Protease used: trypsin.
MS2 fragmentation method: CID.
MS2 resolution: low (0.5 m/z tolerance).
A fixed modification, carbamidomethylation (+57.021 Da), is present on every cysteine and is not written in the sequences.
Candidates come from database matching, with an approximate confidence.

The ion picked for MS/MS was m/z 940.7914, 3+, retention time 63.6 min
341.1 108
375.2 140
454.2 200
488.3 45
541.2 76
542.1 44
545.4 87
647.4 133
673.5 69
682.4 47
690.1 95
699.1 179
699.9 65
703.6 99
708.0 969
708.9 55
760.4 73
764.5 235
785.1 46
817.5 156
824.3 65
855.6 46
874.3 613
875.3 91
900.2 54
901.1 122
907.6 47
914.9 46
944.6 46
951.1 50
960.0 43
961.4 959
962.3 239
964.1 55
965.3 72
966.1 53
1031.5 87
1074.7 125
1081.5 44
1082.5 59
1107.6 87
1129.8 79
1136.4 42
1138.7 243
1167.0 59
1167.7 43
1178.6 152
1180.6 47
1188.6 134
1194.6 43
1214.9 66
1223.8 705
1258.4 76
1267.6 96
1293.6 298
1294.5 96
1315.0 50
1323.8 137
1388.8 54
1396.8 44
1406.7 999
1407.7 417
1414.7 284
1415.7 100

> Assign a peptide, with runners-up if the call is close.
#1 IVYCESHAFADIPENISGGSQGLSLR (0.99)

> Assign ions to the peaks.
1406.7 [b(12)], 708.0 [y(14)²⁺], 961.4 [y(10)], 1223.8 [b(23)²⁺], 874.3 [b(15)²⁺ or y(9)], 1407.7 [b(12) M+1], 1293.6 [b(11)], 1414.7 [y(14)], 1138.7 [b(21)²⁺], 962.3 [y(10) M+1], 764.5 [y(15)²⁺], 817.5 [y(8)], 1178.6 [b(10)], 375.2 [y(3)], 1323.8 [b(25)²⁺], 1188.6 [y(12)], 647.4 [b(11)²⁺], 1074.7 [b(20)²⁺ or y(11)], 1415.7 [y(14) M+1], 1294.5 [b(11) M+1], 1267.6 [b(24)²⁺], 545.4 [y(5)], 1107.6 [b(9)], 760.4 [y(7)], 673.5 [y(6)], 1167.0 [b(22)²⁺], 488.3 [y(4)], 1396.8 [y(14)-H2O]

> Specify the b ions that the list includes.
b9, b10, b11, b12, b21, b22, b23, b24 and b25.

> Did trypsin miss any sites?
No missed sites.